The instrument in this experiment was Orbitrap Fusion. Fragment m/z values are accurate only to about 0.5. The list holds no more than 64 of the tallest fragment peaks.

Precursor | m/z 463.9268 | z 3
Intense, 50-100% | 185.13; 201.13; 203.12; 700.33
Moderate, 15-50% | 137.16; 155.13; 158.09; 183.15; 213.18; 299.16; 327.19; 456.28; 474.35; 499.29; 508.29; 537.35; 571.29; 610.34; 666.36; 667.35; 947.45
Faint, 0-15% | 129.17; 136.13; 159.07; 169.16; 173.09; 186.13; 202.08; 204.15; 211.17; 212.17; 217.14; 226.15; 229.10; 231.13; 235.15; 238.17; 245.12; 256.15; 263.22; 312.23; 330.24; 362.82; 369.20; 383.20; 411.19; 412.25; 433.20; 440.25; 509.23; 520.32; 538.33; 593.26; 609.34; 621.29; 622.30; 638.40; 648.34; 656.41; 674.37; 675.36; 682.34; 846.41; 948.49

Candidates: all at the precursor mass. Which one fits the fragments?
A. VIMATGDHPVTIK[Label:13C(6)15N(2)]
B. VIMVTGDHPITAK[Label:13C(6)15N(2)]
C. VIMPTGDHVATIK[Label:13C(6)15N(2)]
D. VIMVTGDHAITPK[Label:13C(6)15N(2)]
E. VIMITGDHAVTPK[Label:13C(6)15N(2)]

B. Matched b and y fragment ions: 5 for A, 10 for B, 5 for C, 7 for D and 4 for E.

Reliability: 99%
Explained peaks: 137.16 -> y1-H2O; 155.13 -> y1; 185.13 -> a2; 213.18 -> b2; 226.15 -> y2; 327.19 -> y3; 440.25 -> y4; 474.35 -> y9++; 520.32 -> y5-NH3; 537.35 -> y5; 538.33 -> y5 iso1; 609.34 -> b12-H2O++; 656.41 -> y6-H2O; 674.37 -> y6; 675.36 -> y6 iso1; 846.41 -> y8; 947.45 -> y9; 948.49 -> y9 iso1